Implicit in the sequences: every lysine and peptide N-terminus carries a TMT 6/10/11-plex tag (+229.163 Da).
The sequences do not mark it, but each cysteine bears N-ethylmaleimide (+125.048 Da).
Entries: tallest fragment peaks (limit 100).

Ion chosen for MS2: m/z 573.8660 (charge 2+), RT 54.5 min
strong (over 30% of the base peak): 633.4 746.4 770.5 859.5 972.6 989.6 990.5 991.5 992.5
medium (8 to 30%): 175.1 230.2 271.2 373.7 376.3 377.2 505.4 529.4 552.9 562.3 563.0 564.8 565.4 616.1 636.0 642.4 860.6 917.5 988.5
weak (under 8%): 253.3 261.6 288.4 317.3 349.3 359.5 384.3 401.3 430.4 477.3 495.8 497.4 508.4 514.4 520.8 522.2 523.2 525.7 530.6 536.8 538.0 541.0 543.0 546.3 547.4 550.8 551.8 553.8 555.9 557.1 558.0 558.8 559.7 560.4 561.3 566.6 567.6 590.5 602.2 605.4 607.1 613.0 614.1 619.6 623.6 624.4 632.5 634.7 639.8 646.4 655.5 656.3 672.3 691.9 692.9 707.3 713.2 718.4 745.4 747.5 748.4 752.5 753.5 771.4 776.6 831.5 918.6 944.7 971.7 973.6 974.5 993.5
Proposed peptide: FQQLLLR [near certain]
Modified residues: only the fixed ones
Calculated monoisotopic mass: 1145.7124 Da
Error: +4.4 ppm
Share of listed intensity explained: 44%
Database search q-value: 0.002
Protein: 5'-3' exonuclease PLD4 (Pld4, Q8BG07)
Location: 162-168
Organism: Mus musculus
Observed mass: 1145.717 Da
Interpreted peaks: y1 at 175.1 | y2-NH3 at 271.2 | a1 at 349.3 | b1 at 377.2 | y3 at 401.3 | a2 at 477.3 | b2 at 505.4 | y4 at 514.4 | precursor-H2O²⁺ at 564.8 | a3 at 605.4 | b3 at 633.4 | y5 at 642.4 | b4 at 746.4 | b4+i at 747.5 | y6 at 770.5 | y6+i at 771.4 | b5 at 859.5 | b5+i at 860.6 | b6 at 972.6 | b6+i at 973.6

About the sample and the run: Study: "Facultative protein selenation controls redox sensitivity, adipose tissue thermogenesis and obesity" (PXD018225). In terms of species, the sample is from Mus musculus. The digestion used trypsin. MS instrument: LTQ Orbitrap Velos | fragmentation: CID. MS2 resolution: low (0.5 m/z tolerance).